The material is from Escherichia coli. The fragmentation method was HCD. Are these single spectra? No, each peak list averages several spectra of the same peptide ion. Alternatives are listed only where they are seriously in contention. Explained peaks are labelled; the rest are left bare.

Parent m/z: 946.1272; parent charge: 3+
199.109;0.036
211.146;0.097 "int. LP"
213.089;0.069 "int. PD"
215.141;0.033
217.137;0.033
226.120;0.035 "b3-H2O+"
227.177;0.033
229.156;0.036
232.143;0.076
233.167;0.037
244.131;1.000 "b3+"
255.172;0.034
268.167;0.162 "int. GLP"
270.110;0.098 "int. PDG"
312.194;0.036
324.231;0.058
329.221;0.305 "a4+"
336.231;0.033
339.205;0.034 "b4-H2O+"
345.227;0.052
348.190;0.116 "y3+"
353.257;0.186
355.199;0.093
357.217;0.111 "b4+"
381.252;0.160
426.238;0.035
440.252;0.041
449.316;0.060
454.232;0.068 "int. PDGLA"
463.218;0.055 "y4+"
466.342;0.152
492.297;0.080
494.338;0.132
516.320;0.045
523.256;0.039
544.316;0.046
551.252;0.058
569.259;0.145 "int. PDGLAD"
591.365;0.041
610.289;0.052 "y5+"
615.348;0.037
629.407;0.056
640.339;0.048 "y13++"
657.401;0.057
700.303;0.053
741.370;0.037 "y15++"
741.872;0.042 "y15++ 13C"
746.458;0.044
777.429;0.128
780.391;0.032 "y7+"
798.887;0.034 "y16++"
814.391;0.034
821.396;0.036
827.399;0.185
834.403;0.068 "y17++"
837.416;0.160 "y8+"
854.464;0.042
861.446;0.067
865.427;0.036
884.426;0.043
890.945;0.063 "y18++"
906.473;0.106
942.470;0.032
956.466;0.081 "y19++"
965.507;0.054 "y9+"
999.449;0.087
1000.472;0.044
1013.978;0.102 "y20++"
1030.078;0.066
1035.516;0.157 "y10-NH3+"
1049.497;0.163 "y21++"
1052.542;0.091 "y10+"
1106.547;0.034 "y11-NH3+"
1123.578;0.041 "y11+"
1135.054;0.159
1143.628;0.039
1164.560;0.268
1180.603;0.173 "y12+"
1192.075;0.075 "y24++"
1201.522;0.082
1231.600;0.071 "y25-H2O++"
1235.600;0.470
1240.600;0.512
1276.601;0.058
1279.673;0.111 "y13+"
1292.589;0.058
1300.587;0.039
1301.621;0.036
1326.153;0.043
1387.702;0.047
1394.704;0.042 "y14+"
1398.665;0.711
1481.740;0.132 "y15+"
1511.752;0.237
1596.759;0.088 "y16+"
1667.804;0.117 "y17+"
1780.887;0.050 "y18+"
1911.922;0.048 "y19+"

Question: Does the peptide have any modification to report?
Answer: No, there is none to report.

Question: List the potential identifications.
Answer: {"SVGLPDGLADMLADSDVGASKGGLFDNSK": "confident, 99%"}

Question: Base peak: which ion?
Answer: m/z 244.131 is assigned as b3+, that is, the first 3 residues (SVG), charge 1+.